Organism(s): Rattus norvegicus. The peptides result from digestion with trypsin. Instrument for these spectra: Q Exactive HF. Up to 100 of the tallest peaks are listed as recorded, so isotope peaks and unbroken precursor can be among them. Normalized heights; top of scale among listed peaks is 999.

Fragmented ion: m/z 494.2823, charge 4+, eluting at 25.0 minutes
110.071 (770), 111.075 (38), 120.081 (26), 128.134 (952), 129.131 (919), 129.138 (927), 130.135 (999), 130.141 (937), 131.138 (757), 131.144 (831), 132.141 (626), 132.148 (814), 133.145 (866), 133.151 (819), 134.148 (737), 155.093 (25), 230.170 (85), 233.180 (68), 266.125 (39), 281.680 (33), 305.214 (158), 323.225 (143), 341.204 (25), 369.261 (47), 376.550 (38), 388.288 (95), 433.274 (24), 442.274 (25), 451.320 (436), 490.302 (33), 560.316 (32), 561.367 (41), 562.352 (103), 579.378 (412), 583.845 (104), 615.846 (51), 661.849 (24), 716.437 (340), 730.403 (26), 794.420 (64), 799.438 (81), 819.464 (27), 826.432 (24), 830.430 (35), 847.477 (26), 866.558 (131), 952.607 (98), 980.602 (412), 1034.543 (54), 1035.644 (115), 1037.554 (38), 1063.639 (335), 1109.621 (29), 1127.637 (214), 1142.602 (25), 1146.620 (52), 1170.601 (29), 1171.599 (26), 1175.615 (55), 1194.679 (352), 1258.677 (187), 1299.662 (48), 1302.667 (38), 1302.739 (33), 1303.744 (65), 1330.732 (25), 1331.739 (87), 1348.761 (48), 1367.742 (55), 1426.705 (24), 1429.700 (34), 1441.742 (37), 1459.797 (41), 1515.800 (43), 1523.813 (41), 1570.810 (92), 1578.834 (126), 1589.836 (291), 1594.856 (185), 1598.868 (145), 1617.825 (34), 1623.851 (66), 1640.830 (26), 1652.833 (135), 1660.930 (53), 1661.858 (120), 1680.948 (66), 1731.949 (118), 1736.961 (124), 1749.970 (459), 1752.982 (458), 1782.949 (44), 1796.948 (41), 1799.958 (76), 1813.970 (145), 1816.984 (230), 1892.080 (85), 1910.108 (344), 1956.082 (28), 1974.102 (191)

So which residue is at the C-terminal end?
That is lysine (K).

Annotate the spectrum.
451.320 y1, 579.378 y2, 716.437 y3, 847.477 y4, 369.261 b1^2, 866.558 b2, 980.602 b3, 1127.637 b4, 1258.677 b5, 561.367 y2-H2O, 562.352 y2-NH3, 281.680 y2-NH3^2, 1063.639 b4-CH4SO, 1109.621 b4-H2O, 1194.679 b5-CH4SO, 1331.739 b6-CH4SO, 1459.797 b7-CH4SO, 952.607 a3, 1974.102 prec, 110.071 imm H, 305.214 intact tag, 128.134 tag reporter, 129.131 tag reporter, 129.138 tag reporter, 130.135 tag reporter, 130.141 tag reporter, 131.138 tag reporter, 131.144 tag reporter, 132.141 tag reporter, 132.148 tag reporter, 133.145 tag reporter, 133.151 tag reporter, 134.148 tag reporter, 111.075 imm H 13C

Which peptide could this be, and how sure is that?
(tmtpro)-K(tmtpro)ENM(ox)MHQK(tmtpro)
Confidence: 0.99
Next best: none

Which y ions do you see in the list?
y1, y2, y3 and y4.

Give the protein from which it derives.
NADH-ubiquinone oxidoreductase chain 4 (Mt-nd4, P05508), residues 86 to 93 (not unique: other genes encoding it, 2).

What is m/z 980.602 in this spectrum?
What appears at m/z 980.602 is b3, namely the first 3 residues (KEN), charge 1+.